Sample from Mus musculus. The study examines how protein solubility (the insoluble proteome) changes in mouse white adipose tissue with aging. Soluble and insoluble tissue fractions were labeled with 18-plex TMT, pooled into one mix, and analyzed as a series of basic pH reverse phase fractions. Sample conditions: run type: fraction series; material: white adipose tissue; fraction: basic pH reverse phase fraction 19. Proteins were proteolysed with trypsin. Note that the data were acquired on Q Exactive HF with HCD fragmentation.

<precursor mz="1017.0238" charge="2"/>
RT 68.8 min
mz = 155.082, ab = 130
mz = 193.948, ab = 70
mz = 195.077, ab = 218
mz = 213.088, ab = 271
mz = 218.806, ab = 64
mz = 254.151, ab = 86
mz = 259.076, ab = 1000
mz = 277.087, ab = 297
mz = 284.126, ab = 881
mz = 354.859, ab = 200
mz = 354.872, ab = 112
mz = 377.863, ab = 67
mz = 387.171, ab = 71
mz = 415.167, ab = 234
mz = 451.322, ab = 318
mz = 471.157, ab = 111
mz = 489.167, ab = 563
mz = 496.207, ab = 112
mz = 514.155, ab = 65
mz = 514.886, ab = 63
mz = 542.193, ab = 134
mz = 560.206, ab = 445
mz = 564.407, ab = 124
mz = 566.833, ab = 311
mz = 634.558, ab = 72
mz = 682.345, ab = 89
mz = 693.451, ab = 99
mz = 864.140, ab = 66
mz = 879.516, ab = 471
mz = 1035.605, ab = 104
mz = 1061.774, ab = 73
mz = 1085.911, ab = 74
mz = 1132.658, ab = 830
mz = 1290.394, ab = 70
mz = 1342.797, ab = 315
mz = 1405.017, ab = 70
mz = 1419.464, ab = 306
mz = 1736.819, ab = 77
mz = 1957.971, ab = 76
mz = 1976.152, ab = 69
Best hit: (ac)-SM(ox)PDAMPLPGVGEELK(tmtpro)
Match confidence: 99%
Modifications: acetylation on the N-terminus, oxidation on M2 and a TMTpro tag on K16
Calculated mass: 2032.0182 Da
Precursor mass error: +7.3 ppm
Cleavages seen: 10 of 15
Source protein: S-adenosylhomocysteine hydrolase-like protein 1 (Ahcyl1, Q80SW1)
Taxon: Mus musculus
Observed mass: 2032.033 Da
Order not shown by the fragments: S1-M2, P3-D4, P7-L8, G10-V11, G12-E13
Labelled peaks: 155.082 int(PG) | 213.088 b2-CH4SO | 254.151 int(PGV) | 259.076 b2-H2O | 277.087 b2 | 284.126 int(PDA) | 415.167 int(PDAM) | 451.322 y1 | 471.157 b4-H2O | 489.167 b4 | 496.207 b5-CH4SO | 542.193 b5-H2O | 560.206 b5 | 564.407 y2 | 566.833 y8²⁺ | 693.451 y3 | 879.516 y5 | 1035.605 y7 | 1132.658 y8 | 1342.797 y10